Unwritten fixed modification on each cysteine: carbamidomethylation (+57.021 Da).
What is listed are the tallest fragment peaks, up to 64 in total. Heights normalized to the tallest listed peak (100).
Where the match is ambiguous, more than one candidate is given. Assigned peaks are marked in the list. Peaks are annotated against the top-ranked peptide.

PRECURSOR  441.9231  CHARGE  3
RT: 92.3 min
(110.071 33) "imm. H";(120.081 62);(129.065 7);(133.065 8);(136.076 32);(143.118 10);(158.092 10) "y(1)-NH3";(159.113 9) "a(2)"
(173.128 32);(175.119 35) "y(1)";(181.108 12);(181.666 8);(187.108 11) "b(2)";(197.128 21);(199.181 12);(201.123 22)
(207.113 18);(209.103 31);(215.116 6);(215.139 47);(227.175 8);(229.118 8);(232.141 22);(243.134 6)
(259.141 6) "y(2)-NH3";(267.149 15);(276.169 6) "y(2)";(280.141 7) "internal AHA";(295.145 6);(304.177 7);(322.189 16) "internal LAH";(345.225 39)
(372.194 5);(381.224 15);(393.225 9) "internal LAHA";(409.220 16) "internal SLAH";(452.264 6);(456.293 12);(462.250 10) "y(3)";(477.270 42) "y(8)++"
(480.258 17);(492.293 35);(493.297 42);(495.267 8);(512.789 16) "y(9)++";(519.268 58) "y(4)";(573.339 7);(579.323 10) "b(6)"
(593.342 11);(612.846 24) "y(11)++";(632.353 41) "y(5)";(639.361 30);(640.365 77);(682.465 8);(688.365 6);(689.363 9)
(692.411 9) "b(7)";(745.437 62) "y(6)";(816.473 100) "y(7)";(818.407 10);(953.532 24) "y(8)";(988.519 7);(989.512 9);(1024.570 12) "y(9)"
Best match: VSLAHALIGWTR
Confidence: firm
Monoisotopic mass: 1322.7459 Da
Precursor mass error: +1.2 ppm
Intensity explained: 43%
Source protein: Probable fatty acid synthase Fas (Fatty acid synthetase) (fas, P95029)
Order not shown by the fragments: none

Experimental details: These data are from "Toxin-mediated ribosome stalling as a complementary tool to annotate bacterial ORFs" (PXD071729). The sample material stems from Mycobacterium tuberculosis H37Rv. Peptides were generated by digestion with trypsin. Instrument of acquisition: Orbitrap Eclipse.